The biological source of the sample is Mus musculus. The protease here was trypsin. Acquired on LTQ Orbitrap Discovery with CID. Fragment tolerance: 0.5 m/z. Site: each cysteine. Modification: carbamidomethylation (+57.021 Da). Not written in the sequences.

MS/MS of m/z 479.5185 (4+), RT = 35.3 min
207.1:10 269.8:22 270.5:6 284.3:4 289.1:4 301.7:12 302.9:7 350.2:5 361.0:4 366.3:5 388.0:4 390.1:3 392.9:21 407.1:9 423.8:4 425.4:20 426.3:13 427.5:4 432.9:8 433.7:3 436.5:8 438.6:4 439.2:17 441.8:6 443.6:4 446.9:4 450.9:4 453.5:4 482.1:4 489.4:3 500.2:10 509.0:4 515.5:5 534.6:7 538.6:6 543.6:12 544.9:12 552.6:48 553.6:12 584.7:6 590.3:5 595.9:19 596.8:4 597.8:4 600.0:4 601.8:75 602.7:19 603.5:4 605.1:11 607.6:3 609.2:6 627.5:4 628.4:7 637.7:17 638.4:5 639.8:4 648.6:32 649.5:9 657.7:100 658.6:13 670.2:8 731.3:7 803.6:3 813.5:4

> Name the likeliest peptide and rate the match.
1. IKNVM(ox)PLSAGLFKSEHK (99%)

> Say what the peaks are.
207.1 [y(3)^2] | 301.7 [b(5)^2] | 407.1 [b(7)^2] | 500.2 [y(4)] | 544.9 [b(15)^3] | 552.6 [y(10)^2] | 628.4 [y(5)] | 648.6 [y(12)-H2O^2] | 657.7 [y(12)^2]